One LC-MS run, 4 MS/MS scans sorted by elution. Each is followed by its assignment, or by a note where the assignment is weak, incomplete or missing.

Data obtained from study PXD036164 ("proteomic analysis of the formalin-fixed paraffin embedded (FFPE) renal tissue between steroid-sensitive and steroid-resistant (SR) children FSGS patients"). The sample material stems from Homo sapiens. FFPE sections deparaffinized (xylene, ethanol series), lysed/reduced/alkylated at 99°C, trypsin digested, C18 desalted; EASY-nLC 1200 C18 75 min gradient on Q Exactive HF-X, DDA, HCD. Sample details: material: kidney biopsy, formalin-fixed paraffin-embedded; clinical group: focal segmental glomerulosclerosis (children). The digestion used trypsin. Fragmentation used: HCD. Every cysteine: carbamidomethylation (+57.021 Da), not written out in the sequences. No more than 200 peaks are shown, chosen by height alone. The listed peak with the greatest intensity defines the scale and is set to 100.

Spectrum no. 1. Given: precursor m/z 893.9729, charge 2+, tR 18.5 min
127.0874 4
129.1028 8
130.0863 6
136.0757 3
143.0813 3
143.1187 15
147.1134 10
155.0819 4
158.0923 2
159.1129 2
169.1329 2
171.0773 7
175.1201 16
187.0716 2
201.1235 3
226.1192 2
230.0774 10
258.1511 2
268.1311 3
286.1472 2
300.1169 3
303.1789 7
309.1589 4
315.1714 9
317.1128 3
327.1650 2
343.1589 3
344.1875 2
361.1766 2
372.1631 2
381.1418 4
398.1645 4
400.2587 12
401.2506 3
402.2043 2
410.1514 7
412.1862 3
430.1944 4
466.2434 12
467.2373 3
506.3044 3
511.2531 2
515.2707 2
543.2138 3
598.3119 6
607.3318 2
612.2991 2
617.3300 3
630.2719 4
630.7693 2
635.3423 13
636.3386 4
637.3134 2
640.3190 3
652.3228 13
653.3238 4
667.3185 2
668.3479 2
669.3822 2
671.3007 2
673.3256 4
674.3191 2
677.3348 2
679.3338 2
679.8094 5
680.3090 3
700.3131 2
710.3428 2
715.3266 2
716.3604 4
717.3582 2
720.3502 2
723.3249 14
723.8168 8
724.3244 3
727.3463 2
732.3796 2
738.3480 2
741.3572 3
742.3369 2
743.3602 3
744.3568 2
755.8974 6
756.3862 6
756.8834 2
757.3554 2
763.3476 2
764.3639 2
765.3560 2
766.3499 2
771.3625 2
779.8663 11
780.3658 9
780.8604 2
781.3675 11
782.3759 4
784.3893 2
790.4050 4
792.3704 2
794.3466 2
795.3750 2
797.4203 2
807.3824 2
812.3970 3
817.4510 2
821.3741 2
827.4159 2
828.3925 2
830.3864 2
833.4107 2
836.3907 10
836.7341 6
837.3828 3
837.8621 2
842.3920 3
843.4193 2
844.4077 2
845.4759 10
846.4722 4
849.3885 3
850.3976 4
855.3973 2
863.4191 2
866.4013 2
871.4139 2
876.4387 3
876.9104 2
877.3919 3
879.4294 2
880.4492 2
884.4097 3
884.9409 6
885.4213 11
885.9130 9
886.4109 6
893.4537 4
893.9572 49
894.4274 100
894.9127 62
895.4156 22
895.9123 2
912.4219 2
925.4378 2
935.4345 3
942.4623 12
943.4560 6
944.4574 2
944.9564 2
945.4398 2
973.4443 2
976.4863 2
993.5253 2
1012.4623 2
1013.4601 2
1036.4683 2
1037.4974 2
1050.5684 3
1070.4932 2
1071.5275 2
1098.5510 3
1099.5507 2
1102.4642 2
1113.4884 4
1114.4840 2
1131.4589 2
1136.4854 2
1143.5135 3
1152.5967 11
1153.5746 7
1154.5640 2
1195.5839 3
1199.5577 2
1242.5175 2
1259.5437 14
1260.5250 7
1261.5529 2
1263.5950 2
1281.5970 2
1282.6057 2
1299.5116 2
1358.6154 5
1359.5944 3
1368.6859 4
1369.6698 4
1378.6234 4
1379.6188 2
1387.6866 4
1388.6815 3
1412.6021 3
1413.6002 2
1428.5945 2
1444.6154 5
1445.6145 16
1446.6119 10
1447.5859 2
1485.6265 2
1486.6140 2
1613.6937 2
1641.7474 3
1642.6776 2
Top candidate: YLK(me)SEPIPESNDGPVK, probability 90%
Formula: C80H127N19O27; Cleavages seen: 8 of 15; Measured neutral mass: 1785.931 Da; Order taken from the database: Y1-L2, P6-I7, P8-E9, S10-D12, G13-V15
Fragment matches: 147.11: y1 | 400.26: y4 | 716.36: y7 | 942.46: y9 | 1152.60: y11 | 1368.69: y13 | 755.90: y14^2 | 506.30: b4 | 635.34: b5 | 845.48: b7 | 1387.69: b12 | 129.10: y1-18 | 130.09: y1-17 | 612.30: y6-17 | 828.39: y8-17 | 925.44: y9-17 | 401.25: b3-18 | 617.33: b5-18 | 1369.67: b12-18 | 812.40: b15-17^2 | 317.11: internal SND | 136.08: Imm-Y | 717.36: y7 13C | 846.47: b7 13C | 1388.68: b12 13C

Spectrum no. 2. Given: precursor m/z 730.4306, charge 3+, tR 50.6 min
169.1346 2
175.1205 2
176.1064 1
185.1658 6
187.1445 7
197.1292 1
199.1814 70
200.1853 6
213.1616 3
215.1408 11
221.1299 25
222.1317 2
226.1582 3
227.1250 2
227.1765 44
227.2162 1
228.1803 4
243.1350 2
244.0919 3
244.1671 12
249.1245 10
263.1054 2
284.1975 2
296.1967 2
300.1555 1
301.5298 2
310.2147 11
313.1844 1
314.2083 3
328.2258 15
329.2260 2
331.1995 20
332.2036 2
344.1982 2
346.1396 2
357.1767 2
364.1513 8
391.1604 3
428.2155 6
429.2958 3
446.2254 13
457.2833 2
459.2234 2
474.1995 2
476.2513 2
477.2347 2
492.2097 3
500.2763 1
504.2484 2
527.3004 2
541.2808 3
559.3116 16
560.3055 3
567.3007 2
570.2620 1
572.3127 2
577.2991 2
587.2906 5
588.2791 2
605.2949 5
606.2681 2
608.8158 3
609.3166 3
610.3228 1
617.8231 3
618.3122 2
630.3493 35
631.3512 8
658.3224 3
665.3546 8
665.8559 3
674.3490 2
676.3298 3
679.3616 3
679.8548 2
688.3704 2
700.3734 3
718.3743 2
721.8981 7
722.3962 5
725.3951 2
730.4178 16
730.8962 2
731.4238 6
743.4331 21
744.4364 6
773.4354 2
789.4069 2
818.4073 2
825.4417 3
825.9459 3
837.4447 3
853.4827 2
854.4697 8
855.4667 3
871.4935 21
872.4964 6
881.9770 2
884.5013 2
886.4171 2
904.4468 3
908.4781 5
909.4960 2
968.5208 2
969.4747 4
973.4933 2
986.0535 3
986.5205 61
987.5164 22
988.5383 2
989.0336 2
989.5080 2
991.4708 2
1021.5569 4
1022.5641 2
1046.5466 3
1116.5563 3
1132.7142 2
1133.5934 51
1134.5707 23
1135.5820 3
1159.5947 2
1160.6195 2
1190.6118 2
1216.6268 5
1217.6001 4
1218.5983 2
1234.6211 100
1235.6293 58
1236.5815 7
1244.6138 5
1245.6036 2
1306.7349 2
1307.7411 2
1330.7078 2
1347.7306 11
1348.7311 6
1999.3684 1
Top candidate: LVTLISQQATLLASNEAFK(me)K, probability 25%; alternatively LVTLISQQATLLASNE(me)AFKK, probability 10%; alternatively something unlisted, probability 65%
Measured neutral mass: 2188.270 Da
Fragment matches for the first candidate: 837.44: y7 | 908.48: y8 | 1021.56: y9 | 1306.73: y12 | 825.44: y15^2 | 881.98: y16^2 | 213.16: b2 | 314.21: b3 | 446.23: y8-17^2 | 559.31: y10-17^2 | 296.20: b3-18 | 185.17: a2 | 730.42: precursor^3 | 825.95: y15^2 13C | 1022.56: y9 13C | 1307.74: y12 13C

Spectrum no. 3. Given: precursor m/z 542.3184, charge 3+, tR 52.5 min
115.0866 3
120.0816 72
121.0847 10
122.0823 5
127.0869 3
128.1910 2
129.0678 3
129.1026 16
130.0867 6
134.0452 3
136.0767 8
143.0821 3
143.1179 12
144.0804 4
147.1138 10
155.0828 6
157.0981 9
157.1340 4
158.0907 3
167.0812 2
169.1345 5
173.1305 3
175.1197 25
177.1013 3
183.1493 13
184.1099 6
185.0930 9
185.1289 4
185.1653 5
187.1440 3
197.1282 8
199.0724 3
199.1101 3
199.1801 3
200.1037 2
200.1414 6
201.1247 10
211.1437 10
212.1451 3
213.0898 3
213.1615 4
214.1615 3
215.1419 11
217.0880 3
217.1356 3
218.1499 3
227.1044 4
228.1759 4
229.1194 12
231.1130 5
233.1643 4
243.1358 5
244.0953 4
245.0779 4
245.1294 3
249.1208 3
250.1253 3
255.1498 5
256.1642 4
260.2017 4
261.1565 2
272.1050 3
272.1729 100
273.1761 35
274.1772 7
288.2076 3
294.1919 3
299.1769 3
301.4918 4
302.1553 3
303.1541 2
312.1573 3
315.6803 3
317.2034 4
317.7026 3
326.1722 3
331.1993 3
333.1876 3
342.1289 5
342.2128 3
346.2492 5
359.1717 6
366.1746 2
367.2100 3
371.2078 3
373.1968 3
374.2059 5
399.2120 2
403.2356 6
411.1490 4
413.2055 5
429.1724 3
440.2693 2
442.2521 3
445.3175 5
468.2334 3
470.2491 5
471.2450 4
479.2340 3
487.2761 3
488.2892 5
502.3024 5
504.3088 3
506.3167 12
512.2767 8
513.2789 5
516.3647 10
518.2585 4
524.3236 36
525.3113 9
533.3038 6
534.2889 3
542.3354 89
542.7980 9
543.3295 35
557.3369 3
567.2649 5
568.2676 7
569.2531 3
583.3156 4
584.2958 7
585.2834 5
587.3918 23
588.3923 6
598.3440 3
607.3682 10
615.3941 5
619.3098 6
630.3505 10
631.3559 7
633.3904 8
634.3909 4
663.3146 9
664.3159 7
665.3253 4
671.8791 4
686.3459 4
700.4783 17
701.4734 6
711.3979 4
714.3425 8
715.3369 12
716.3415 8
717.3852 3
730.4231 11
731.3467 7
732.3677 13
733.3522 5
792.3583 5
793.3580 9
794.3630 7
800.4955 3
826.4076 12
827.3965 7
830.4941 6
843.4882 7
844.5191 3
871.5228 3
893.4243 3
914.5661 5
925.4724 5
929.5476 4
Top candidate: SPVEVAQDVLAAVGK(me)K, probability 90%
Formula: C72H125N19O23; Cleavages seen: 11 of 15; Measured neutral mass: 1623.933 Da; Order taken from the database: S1-P2, V3-E4, G14-K15
Fragment matches: 147.11: y1 | 346.25: y3 | 445.32: y4 | 587.39: y6 | 700.48: y7 | 914.57: y9 | 557.34: y11^2 | 185.09: b2 | 413.21: b4 | 512.28: b5 | 583.32: b6 | 826.41: b8 | 925.47: b9 | 129.10: y1-18 | 130.09: y1-17 | 167.08: b2-18 | 157.10: a2 | 256.16: a3 | 513.28: b5 13C | 588.39: y6 13C

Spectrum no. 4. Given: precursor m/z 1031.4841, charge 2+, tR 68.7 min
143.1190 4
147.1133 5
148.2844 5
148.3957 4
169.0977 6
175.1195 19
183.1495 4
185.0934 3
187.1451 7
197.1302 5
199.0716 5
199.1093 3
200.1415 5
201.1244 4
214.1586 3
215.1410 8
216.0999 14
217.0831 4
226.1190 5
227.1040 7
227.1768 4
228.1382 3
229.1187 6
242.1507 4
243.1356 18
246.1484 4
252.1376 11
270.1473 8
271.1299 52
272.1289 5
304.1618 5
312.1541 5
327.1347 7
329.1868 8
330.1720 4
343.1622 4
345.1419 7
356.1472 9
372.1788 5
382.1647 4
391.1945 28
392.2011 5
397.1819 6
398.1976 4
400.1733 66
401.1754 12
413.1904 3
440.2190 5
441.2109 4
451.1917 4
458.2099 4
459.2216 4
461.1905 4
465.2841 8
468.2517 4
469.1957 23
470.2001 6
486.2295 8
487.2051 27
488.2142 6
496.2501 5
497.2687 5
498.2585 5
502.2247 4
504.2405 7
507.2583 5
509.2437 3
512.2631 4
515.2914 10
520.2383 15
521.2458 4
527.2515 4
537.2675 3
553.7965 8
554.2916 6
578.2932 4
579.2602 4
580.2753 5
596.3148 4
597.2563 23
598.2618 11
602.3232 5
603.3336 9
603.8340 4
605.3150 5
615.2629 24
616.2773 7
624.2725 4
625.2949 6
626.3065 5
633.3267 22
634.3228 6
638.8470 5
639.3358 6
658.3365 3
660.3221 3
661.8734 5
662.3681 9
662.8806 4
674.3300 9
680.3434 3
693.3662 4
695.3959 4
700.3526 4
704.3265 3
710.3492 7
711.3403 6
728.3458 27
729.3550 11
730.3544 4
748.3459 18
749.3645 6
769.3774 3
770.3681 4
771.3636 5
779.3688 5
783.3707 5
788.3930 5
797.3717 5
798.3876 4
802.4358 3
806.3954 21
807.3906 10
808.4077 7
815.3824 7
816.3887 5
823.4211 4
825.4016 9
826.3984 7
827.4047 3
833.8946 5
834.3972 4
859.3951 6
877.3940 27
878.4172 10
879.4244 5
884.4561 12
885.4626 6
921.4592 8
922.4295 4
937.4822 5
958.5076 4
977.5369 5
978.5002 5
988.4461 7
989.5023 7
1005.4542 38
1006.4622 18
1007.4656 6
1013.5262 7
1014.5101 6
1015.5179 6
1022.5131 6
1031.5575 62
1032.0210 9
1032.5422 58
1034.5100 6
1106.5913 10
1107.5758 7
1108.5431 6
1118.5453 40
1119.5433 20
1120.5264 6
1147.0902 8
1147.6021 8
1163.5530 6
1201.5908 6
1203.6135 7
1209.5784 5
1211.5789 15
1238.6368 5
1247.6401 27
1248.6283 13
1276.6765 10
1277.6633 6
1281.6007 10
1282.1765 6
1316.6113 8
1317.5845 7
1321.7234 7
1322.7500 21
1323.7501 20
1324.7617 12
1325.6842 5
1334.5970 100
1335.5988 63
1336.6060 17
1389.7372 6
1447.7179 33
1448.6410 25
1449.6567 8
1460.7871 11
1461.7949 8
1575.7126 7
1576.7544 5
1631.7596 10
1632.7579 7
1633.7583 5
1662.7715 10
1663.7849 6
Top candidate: (fo)-ELESQISELQEDLESER, probability 90%
Formula: C84H136N22O38; Cleavages seen: 15 of 16; Measured neutral mass: 2060.954 Da; Order taken from the database: E1-L2
Fragment matches: 175.12: y1 | 304.16: y2 | 391.19: y3 | 520.24: y4 | 633.33: y5 | 748.35: y6 | 877.39: y7 | 1005.45: y8 | 1118.55: y9 | 1334.60: y11 | 788.39: y13^2 | 1662.77: y14 | 271.13: b2 | 400.17: b3 | 487.21: b4 | 615.26: b5 | 728.35: b6 | 815.38: b7 | 502.22: y4-18 | 1316.61: y11-18 | 1317.58: y11-17 | 779.37: y13-18^2 | 382.16: b3-18 | 469.20: b4-18 | 597.26: b5-18 | 797.37: b7-18 | 243.14: a2 | 372.18: a3 | 700.35: a6 | 199.07: internal ES-18 | 201.12: internal IS | 216.10: internal SQ | 217.08: internal ES | 229.12: internal DL | 242.15: internal QI | 345.14: internal ESQ | 392.20: y3 13C | 401.18: b3 13C | 470.20: b4-18 13C | 521.25: y4 13C | 598.26: b5-18 13C | 729.36: b6 13C | 730.35: b6 13C2 | 816.39: b7 13C | 1006.46: y8 13C | 1007.47: y8 13C2 | 1119.54: y9 13C | 1335.60: y11 13C | 1336.61: y11 13C2 | 1663.78: y14 13C